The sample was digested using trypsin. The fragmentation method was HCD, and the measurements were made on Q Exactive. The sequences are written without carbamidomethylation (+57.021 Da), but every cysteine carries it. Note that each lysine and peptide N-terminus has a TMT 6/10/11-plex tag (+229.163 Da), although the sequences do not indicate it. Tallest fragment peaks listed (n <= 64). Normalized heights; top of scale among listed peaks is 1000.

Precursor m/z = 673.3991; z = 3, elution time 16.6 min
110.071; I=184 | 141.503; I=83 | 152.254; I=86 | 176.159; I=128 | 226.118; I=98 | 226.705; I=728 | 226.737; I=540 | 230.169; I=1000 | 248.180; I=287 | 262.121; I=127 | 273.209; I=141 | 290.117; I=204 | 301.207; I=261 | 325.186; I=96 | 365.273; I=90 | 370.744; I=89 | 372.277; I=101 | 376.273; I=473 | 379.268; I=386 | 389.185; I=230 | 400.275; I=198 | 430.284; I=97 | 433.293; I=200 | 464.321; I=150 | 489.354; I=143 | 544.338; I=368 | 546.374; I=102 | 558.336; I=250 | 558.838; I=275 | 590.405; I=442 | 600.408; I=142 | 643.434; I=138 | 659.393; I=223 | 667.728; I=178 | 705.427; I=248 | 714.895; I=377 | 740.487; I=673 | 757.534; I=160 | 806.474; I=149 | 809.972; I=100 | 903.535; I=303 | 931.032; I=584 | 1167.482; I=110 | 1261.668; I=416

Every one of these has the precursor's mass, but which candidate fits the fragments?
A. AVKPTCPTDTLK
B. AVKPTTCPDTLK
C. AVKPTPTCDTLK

AVKPTCPTDTLK, option A. Tally of matched b and y ions: 14 for A, 11 for B and 11 for C.

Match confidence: 99%
What each peak is:
m/z 230.169: cleaved tag
m/z 273.209: a1
m/z 301.207: b1
m/z 372.277: a2
m/z 376.273: y1
m/z 379.268: b3 2+
m/z 400.275: b2
m/z 489.354: y2
m/z 558.336: b6 2+
m/z 558.838: b6 2+ iso1
m/z 590.405: y3
m/z 667.728: precursor-NH3 3+
m/z 705.427: y4
m/z 714.895: b9 2+
m/z 757.534: b3
m/z 806.474: y5
m/z 809.972: y10 2+
m/z 903.535: y6
m/z 1261.668: y9